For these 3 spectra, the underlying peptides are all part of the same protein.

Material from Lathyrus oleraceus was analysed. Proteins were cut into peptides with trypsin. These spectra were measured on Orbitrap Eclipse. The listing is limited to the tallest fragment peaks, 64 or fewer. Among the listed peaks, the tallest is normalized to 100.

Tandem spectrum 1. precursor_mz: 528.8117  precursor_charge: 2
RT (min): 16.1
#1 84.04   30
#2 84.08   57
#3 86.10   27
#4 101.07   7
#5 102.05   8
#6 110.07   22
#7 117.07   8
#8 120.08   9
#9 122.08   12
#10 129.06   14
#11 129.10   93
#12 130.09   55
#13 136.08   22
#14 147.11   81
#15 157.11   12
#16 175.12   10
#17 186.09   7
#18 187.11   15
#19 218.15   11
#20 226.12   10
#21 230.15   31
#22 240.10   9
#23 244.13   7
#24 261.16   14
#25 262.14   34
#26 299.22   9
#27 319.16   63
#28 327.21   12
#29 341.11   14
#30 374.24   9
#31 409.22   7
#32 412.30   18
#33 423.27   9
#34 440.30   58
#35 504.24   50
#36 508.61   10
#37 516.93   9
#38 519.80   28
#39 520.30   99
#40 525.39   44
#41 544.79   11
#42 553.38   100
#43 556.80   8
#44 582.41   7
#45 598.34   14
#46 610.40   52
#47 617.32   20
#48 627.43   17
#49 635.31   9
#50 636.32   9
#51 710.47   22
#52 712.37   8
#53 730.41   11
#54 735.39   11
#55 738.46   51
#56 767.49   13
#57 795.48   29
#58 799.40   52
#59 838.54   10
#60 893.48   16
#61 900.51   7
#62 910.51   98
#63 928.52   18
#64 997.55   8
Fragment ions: 147.11 y1+ +K, 262.14 y2+ +D, 319.16 y3+ +G, 504.24 y5+ +GQ, 617.32 y6+ +I, 730.41 y7+ +L, 900.51 y9+ +AV, 327.21 b3+ +RAV, 440.30 b4+ +L, 553.38 b5+ +I, 610.40 b6+ +G, 738.46 b7+ +Q, 795.48 b8+ +G, 910.51 b9+ +D, 129.10 y1-H2O+, 130.09 y1-NH3+, 244.13 y2-H2O+, 423.27 b4-NH3+, 893.48 b9-NH3+, 299.22 a3+, 412.30 a4+, 525.39 a5+, 582.41 a6+, 710.47 a7+, 767.49 a8+, 519.80 parent-H2O++, 520.30 parent-NH3++, 186.09 internal-GQ, 84.04 immonium Q-NH3, 84.08 immonium K-NH3, 86.10 immonium L/I, 101.07 immonium Q
Possible peptides: {"RAVLIGQGDK": 0.99}

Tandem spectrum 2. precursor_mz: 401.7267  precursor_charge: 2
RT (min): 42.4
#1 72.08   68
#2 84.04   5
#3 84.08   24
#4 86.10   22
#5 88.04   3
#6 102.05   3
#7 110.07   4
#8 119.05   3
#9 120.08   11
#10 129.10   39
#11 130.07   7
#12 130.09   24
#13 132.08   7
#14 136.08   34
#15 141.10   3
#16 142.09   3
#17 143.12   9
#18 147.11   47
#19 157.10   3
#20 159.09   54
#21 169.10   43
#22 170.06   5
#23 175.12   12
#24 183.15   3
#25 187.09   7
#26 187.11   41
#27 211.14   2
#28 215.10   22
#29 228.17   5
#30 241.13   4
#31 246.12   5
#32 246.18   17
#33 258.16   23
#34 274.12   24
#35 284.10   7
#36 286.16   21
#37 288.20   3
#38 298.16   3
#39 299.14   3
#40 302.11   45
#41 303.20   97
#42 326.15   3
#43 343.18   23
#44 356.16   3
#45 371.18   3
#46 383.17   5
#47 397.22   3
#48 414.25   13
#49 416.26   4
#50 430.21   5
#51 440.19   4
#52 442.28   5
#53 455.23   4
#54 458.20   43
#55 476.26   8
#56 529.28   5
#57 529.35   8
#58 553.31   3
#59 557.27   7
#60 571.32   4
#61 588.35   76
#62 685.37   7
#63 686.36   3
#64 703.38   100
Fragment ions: 147.11 y1+ +K, 246.18 y2+ +V, 303.20 y3+ +G, 588.35 y5+ +WV, 703.38 y6+ +D, 215.10 b2+ +VD, 557.27 b5+ +WVG, 129.10 y1-H2O+, 130.09 y1-NH3+, 228.17 y2-H2O+, 571.32 y5-NH3+, 685.37 y6-H2O+, 686.36 y6-NH3+, 383.17 b3-H2O+, 187.11 a2+, 529.28 a5+, 157.10 internal-VG, 274.12 internal-DW-CO, 302.11 internal-DW, 343.18 internal-WVG, 458.20 internal-DWVG, 72.08 immonium V, 84.08 immonium K-NH3, 88.04 immonium D, 159.09 immonium W
Possible peptides: {"VDWVGVK": 0.98}

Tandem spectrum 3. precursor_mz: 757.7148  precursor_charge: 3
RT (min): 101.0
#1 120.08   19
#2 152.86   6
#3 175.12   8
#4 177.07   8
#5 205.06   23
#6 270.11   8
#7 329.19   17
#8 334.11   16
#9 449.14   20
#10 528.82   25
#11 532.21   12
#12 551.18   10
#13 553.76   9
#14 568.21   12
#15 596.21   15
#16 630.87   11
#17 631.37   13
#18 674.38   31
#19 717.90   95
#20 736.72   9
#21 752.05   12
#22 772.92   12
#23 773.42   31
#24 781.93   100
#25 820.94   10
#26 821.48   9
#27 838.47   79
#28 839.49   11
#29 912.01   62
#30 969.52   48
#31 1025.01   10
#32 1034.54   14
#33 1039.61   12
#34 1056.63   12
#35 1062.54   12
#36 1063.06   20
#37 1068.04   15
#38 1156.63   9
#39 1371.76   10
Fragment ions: 175.12 y1+ +R, 329.19 y3+ +PG, 1056.63 y9+, 528.82 y9++, 630.87 y11++ +GF, 674.38 y12++ +S, 717.90 y13++ +S, 781.93 y14++ +Q, 838.47 y15++ +L, 912.01 y16++ +F, 969.52 y17++ +D, 1062.54 y19++ +GE, 205.06 b2+ +M[+15.9949]G, 334.11 b3+ +E, 449.14 b4+ +D, 596.21 b5+ +F, 1039.61 y9-NH3+, 772.92 y14-H2O++, 773.42 y14-NH3++, 270.11 b3-CH4SO+, 177.07 a2+, 568.21 a5+, 752.05 parent-NH3+++, 120.08 immonium F, 631.37 y11++ iso1
Possible peptides: {"M[+15.9949]GEDFLQSSGFPFTIIRPGR": 0.99}

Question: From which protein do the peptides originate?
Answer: NAD(P)-binding domain-containing protein (KIW84_022209, A0A9D4YBX7, Pisum sativum).

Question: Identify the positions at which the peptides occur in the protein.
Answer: VDWVGVK (173-179), MGEDFLQSSGFPFTIIRPGR (222-241), RAVLIGQGDK (264-273).

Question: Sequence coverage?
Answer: 37 of 328 amino acid residues (11%).